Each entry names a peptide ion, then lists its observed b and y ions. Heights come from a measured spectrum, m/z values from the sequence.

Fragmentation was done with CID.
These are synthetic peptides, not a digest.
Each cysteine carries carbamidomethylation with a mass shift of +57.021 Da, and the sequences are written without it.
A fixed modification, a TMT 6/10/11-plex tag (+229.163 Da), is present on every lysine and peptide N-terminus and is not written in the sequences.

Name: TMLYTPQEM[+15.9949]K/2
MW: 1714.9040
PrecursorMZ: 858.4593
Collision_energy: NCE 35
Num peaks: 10
331.218 12 b1
376.276 12 y1
462.258 25 b2
575.342 62 b3
738.406 62 b4
839.453 100 b5
877.465 50 y5
978.513 25 y6
1141.576 25 y7
1193.607 25 b8

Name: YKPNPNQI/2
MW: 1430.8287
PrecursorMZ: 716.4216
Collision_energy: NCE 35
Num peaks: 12
393.234 4 b1
471.256 9 y4
481.297 13 b4^2+
529.824 5 b5^2+
585.299 2 y5
586.845 36 b6^2+
650.874 100 b7^2+
682.352 14 y6
750.491 24 b2
961.587 22 b4
1039.610 5 y7
1172.683 3 b6

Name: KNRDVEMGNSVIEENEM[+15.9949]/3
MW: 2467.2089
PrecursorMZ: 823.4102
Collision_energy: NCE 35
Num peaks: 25
295.096 2 y2
409.139 4 y3
486.803 13 b4^2+
536.337 3 b5^2+
538.181 2 y4
587.428 2 b1
600.859 13 b6^2+
666.379 6 b7^2+
667.224 9 y5
694.890 5 b8^2+
751.911 17 b9^2+
780.308 11 y6
795.427 16 b10^2+
844.961 55 b11^2+
879.376 1 y7
901.503 100 b12^2+
966.408 71 y8
972.599 6 b4
1030.546 62 b14^2+
1071.667 2 b5
1080.451 2 y9
1087.567 39 b15^2+
1137.473 2 y10
1152.089 46 b16^2+
1268.513 2 y11

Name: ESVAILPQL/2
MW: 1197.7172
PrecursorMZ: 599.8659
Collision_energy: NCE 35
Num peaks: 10
357.213 71 y3
446.245 1 b2
470.297 26 y4
545.313 1 b3
583.381 2 y5
616.350 2 b4
654.419 1 y6
729.434 28 b5
753.487 1 y7
842.518 100 b6

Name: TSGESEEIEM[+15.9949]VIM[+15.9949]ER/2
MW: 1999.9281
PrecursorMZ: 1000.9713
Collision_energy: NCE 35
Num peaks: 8
604.314 67 b4
820.389 100 b6
939.427 33 y7
949.431 100 b7
1062.515 67 b8
1181.554 33 y9
1191.558 100 b9
1550.746 33 b12

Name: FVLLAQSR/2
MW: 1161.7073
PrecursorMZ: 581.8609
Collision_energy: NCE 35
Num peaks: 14
175.119 7 y1
262.151 3 y2
377.239 61 b1
390.210 5 y3
461.247 22 y4
476.307 58 b2
574.331 27 y5
589.391 67 b3
687.415 71 y6
702.475 100 b4
773.512 67 b5
786.483 98 y7
901.571 38 b6
988.603 18 b7